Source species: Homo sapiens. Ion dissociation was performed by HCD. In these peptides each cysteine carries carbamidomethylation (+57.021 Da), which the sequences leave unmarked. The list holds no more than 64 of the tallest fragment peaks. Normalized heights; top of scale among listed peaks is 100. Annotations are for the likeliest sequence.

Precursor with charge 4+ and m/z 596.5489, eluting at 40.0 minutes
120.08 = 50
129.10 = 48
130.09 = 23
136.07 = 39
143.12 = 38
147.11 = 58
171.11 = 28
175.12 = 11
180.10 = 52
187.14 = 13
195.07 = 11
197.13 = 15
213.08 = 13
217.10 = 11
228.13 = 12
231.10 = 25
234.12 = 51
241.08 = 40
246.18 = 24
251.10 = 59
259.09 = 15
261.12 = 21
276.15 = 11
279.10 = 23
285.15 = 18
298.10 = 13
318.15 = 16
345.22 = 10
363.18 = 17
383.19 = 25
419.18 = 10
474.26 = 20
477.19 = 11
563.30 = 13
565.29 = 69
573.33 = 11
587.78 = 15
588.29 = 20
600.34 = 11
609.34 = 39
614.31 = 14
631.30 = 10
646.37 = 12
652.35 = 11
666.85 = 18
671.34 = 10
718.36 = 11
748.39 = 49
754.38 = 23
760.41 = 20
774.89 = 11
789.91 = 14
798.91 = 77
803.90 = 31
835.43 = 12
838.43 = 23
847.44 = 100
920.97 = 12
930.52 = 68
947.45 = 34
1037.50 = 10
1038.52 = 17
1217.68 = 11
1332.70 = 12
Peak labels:
y1 +K 147.11
y2 +E 276.15
y3 +S 363.18
y5 +SL 563.30
y11 1217.68
y11++ 609.34
y12 +D 1332.70
y12++ 666.85
y13++ +Y 748.39
y14++ +T 798.91
y15++ +P 847.44
y15+++ 565.29
y16++ +F 920.97
y16+++ 614.31
b2 +EE 259.09
y1-H2O 129.10
y1-NH3 130.09
y11-H2O++ 600.34
y14-H2O++ 789.91
y15-H2O++ 838.43
b2-H2O 241.08
b3-H2O 298.10
a2 231.10
int(GL-CO) 143.12
int(GL) 171.11
int(LN) 228.13
int(YD-CO) 251.10
int(YD) 279.10
int(GLN) 285.15
int(PTYD) 477.19
imm. F 120.08
imm. Y 136.07
Call: EEGLNFPTYDGKDRVVSLSEK (99%)
Modified residues: none | Error: -1.6 ppm | Intensity explained: 61% | Cleavages seen: 11 of 20 | Protein's organism: Homo sapiens | Precursor neutral mass: 2382.166 Da | Residues the ladder does not order: G3-N5, G11-V16, S17-L18